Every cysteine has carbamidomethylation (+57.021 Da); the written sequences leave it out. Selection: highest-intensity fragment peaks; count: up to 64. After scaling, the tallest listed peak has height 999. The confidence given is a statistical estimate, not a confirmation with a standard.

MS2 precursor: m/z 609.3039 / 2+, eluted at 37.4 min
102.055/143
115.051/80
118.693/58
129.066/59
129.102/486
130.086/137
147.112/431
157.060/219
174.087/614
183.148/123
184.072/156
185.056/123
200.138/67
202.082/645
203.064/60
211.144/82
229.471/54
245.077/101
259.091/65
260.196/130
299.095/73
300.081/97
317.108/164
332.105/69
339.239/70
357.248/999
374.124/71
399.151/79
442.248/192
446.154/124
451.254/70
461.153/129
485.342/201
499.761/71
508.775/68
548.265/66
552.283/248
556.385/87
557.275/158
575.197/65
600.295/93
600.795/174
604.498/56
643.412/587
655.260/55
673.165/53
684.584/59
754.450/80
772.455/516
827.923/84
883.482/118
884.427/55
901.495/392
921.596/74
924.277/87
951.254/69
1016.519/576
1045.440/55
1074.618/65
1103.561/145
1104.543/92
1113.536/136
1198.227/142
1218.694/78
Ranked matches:
#1 NSDEESAKPLK, probability 99%
Elemental formula: C50H84N14O21 | Precursor mass error: -0.2 ppm | Intensity explained: 81% | Protein's organism: Homo sapiens
Fragment annotation:
102.06	Imm-E
129.10	y1-H2O
130.09	y1-NH3
147.11	y1
174.09	a2
183.15	int(PL-CO)
184.07	b2-H2O
185.06	b2-NH3
200.14	int(AK)
202.08	b2
203.06	int(SD)
211.14	int(PL)
245.08	int(DE)
259.09	int(EE)
260.20	y2
299.10	b3-H2O
300.08	b3-NH3
317.11	b3
339.24	y3-H2O
357.25	y3
442.25	y8-H2O 2+
446.15	b4
451.25	y8 2+
461.15	int(SDEE)
485.34	y4
499.76	y9-H2O 2+
508.78	y9 2+
552.28	y10 2+
556.39	y5
575.20	b5
600.30	parent-H2O 2+
600.80	parent-NH3 2+
643.41	y6
754.45	y7-H2O
772.46	y7
883.48	y8-H2O
901.50	y8
1016.52	y9
1103.56	y10

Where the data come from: Material from Homo sapiens was analysed. The protease used was trypsin. Note that fragmentation was by HCD.